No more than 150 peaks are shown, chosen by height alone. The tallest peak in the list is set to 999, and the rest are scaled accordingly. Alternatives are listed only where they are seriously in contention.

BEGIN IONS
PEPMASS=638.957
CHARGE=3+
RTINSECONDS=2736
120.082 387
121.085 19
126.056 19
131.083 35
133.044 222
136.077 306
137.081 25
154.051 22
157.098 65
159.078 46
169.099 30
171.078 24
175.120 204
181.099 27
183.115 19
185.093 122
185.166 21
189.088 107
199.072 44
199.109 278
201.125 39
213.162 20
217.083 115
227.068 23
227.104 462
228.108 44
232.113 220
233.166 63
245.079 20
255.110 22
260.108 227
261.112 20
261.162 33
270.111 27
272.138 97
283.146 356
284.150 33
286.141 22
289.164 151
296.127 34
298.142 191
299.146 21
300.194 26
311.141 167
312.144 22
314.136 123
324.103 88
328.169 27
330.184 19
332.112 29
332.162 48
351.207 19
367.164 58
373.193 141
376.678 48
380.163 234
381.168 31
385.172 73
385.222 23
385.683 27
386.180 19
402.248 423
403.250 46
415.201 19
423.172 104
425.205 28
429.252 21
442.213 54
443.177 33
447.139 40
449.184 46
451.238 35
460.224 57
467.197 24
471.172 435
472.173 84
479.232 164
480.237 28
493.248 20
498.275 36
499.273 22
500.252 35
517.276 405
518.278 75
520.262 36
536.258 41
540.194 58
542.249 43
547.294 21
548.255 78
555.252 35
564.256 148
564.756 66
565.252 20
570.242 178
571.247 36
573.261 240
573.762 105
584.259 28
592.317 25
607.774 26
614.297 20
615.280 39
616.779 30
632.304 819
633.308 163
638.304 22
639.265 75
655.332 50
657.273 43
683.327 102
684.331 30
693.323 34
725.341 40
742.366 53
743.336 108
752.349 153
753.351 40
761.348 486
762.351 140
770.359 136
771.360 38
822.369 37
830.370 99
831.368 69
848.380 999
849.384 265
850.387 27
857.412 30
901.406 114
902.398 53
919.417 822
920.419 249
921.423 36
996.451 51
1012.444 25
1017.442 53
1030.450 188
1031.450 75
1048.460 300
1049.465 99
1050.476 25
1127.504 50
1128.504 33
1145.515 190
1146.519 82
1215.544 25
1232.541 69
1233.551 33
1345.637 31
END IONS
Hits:
* FYC[Carbamidomethyl]VLSPEASEDDLNR: 0.99
Modified residues: carbamidomethylation on C3
Formula: C82H123N21O30S
Theoretical neutral mass: 1913.8465 Da
Bond coverage: 14 of 15
Observed mass: 1913.849 Da
Annotation:
175.120: y1
289.164: y2
402.248: y3
517.276: y4
632.304: y5
761.348: y6
848.380: y7
919.417: y8
1048.460: y9
1145.515: y10
573.261: y10(2+)
1232.541: y11
616.779: y11(2+)
1345.637: y12
311.141: b2
471.172: b3
570.242: b4
683.327: b5
770.359: b6
996.451: b8
272.138: y2-NH3
385.222: y3-NH3
500.252: y4-NH3
614.297: y5-H2O
615.280: y5-NH3
743.336: y6-H2O
830.370: y7-H2O
901.406: y8-H2O
902.398: y8-NH3
1030.450: y9-H2O
1127.504: y10-H2O
564.256: y10-H2O(2+)
607.774: y11-H2O(2+)
752.349: b6-H2O
283.146: a2
443.177: a3
542.249: a4
655.332: a5
742.366: a6
131.083: internal AS-CO
157.098: internal SP-CO
159.078: internal AS
183.115: internal LS-H2O
185.093: internal SP
185.166: internal VL-CO
189.088: internal SE-CO
199.072: internal SE-H2O
199.109: internal PE-CO
201.125: internal LS
213.162: internal VL
217.083: internal SE
227.068: internal ED-H2O
227.104: internal PE
232.113: internal C[Carbamidomethyl]V-CO
245.079: internal ED
260.108: internal C[Carbamidomethyl]V
296.127: internal SPE-H2O
298.142: internal PEA
300.194: internal VLS
314.136: internal SPE
324.103: internal YC[Carbamidomethyl]
332.112: internal SED
373.193: internal C[Carbamidomethyl]VL
385.172: internal SPEA
423.172: internal YC[Carbamidomethyl]V
447.139: internal SEDD
460.224: internal C[Carbamidomethyl]VLS
536.258: internal YC[Carbamidomethyl]VL
120.082: F immonium
133.044: C(cam) immonium
136.077: Y immonium
121.085: F immonium M+1
137.081: Y immonium M+1
228.108: internal PE M+1
261.112: internal C[Carbamidomethyl]V M+1
284.150: a2 M+1
299.146: internal PEA M+1
312.144: b2 M+1
403.250: y3 M+1
472.173: b3 M+1
518.278: y4 M+1
564.756: y10-H2O(2+) M+1
571.247: b4 M+1
573.762: y10(2+) M+1
633.308: y5 M+1
684.331: b5 M+1
753.351: b6-H2O M+1
762.351: y6 M+1
771.360: b6 M+1
831.368: y7-H2O M+1
849.384: y7 M+1
850.387: y7 M+2
920.419: y8 M+1
921.423: y8 M+2
1031.450: y9-H2O M+1
1049.465: y9 M+1
1050.476: y9 M+2
1128.504: y10-H2O M+1
1146.519: y10 M+1
1233.551: y11 M+1

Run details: Proteins were cut into peptides with trypsin. Instrument = Orbitrap Exploris 480; fragmentation = HCD.